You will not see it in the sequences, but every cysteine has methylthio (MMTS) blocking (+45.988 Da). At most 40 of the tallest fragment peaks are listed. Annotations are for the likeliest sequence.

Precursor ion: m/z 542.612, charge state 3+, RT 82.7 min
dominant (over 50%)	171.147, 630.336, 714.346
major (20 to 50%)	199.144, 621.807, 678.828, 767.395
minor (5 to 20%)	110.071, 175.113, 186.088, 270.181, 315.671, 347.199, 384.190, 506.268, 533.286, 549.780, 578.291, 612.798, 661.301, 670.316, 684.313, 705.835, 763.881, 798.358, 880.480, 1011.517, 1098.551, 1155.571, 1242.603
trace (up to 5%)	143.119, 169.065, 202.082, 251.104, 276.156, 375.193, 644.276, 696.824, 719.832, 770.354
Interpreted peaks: 533.286 (y4), 630.336 (y5 +P), 315.671 (y5++), 767.395 (y6 +H), 880.480 (y7 +I), 1011.517 (y8 +M), 506.268 (y8++), 1098.551 (y9 +S), 549.780 (y9++), 1155.571 (y10 +G), 578.291 (y10++), 1242.603 (y11 +S), 621.807 (y11++), 678.828 (y12++ +N), 714.346 (y13++ +A), 763.881 (y14++ +V), 199.144 (b2 +VV), 270.181 (b3 +A), 375.193 (y6-H2O++), 612.798 (y11-H2O++), 670.316 (y12-NH3++), 705.835 (y13-NH3++), 171.147 (a2), 186.088 (int. AN), 202.082 (int. NS), 110.071 (Imm-H)
Proposed peptide: VVANSGSMIHPWATR
Reliability: confident, 99%
Chemical formula: C71H112N22O20S | Calculated mass: 1624.8144 Da | Cleavages seen: 11 of 14 | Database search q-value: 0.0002 | Order not shown by the fragments: W12-R15

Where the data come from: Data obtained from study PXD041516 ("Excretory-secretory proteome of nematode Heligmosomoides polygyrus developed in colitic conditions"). The sample analysed here came from Heligmosomoides polygyrus bakeri. Sample details: material: excretory-secretory products; time: L4 stage (6 days post infection). The proteins underwent trypsin digestion. For these measurements the instrument was LTQ Orbitrap Elite.